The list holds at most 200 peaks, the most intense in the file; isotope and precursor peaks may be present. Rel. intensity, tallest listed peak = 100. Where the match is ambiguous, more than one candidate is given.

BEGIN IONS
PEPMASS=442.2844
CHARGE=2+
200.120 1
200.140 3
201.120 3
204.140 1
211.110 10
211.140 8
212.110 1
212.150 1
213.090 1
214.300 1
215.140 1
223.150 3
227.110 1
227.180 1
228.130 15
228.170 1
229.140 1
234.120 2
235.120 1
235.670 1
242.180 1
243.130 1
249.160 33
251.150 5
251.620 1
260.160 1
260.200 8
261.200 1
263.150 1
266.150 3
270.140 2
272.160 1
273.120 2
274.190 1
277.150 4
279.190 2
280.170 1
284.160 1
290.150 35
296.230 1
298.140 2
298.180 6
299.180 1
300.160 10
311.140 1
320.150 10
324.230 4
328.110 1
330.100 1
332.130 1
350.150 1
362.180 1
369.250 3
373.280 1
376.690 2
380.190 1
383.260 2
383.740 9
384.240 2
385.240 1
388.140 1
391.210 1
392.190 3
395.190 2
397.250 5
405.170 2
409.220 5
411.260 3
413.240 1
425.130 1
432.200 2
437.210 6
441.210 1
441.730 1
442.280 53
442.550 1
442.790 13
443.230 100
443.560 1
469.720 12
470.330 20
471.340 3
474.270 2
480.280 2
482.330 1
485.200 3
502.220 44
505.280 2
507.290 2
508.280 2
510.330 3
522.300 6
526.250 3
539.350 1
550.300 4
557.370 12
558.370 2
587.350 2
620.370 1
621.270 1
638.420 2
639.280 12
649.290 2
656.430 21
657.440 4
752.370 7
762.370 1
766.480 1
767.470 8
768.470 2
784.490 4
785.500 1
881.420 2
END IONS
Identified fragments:
  260.200 y(2) +IK
  373.280 y(3) +L
  470.330 y(4) +P
  235.670 y(4)^2+
  557.370 y(5) +S
  279.190 y(5)^2+
  656.430 y(6) +V
  784.490 y(7) +Q
  228.130 b(2) +VQ
  539.350 y(5)-H2O
  638.420 y(6)-H2O
  766.480 y(7)-H2O
  767.470 y(7)-NH3
  383.740 y(7)-H2O^2+
  211.110 b(2)-NH3
  200.140 a(2)
  442.280 precursor^2+
  266.150 int(VSP-H2O)
  284.160 int(VSP)
  324.230 int(PLI)
  411.260 int(SPLI)
  384.240 y(7)-H2O^2+ isotope
  558.370 y(5) isotope
  768.470 y(7)-NH3 isotope
  785.500 y(7) isotope
Call: VQVSPLIK, 0.99
Mods: none
Chemical formula: C41H74N10O11
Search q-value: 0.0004
Source protein: ATP synthase F(0) complex subunit e, mitochondrial (Atp5me, P29419)
Residues: 5-12
Neutral mass: 882.554 Da
Specificity: one end was not made by the enzyme

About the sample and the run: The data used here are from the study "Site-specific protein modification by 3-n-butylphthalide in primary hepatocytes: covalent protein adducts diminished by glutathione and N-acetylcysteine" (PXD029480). Sampled organism(s): Rattus norvegicus. The study compares the hepatotoxicity of 3-n-butylphthalide and its major metabolites in primary human and rat hepatocytes, and maps covalent protein adducts formed by the reactive metabolite 3-OH-NBP. It also tests whether glutathione or N-acetylcysteine reduces these adducts. The single deposited run appears to be a control sample from rat hepatocytes. Peptides were generated by digestion with trypsin. Data acquired on Q Exactive HF-X.